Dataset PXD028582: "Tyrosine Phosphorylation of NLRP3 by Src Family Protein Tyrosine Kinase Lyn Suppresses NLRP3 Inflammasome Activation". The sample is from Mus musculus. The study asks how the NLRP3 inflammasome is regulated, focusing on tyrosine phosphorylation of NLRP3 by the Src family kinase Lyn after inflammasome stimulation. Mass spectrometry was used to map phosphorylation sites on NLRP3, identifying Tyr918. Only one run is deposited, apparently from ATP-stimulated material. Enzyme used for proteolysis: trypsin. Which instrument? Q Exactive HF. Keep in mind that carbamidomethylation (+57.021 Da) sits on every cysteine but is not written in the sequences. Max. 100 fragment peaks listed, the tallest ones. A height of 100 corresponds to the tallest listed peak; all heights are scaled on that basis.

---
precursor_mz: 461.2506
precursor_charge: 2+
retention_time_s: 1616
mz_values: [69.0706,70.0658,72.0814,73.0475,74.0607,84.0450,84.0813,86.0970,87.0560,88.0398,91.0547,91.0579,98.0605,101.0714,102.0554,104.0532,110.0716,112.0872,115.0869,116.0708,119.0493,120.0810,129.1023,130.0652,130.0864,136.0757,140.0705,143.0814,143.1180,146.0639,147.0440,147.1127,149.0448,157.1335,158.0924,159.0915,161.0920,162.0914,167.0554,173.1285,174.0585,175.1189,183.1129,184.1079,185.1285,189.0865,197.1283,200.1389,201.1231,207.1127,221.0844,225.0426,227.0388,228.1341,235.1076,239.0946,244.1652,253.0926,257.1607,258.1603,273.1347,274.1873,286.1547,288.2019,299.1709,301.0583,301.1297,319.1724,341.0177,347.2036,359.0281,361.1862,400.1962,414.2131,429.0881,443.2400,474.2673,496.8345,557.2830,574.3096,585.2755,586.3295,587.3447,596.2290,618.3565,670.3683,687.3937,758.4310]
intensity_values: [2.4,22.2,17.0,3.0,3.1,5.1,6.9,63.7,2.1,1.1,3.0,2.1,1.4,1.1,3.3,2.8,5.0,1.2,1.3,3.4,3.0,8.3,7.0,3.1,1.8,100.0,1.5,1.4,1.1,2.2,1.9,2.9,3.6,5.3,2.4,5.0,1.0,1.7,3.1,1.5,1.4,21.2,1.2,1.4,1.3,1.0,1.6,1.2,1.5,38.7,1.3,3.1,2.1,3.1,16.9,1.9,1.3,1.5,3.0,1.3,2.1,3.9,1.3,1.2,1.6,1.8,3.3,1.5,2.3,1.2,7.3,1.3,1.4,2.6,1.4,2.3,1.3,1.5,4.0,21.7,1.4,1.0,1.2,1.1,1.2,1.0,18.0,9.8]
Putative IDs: {"YALNVWR": 0.80, "YALNWVR": 0.05}
Two adjacent residues could be the other way round.
Measured neutral mass: 920.487 Da
Ions assigned for the first candidate: 136.0757 -> imm(Y), 86.0970 -> imm(L/I), 207.1127 -> a2, 574.3096 -> y4, 175.1189 -> y1, 687.3937 -> y5, 72.0814 -> imm(V), 235.1076 -> b2, 758.4310 -> y6, 157.1335 -> int AL-CO, 159.0915 -> imm(W), 557.2830 -> y4-NH3, 228.1341 -> int LN, 158.0924 -> y1-NH3, 443.2400 -> y3-NH3, 87.0560 -> imm(N), 299.1709 -> int ALN, 400.1962 -> int NVW, 258.1603 -> int VW-CO, 185.1285 -> int AL, 286.1547 -> int VW, 200.1389 -> int LN-CO, 112.0872 -> imm(R-NH3), 670.3683 -> y5-NH3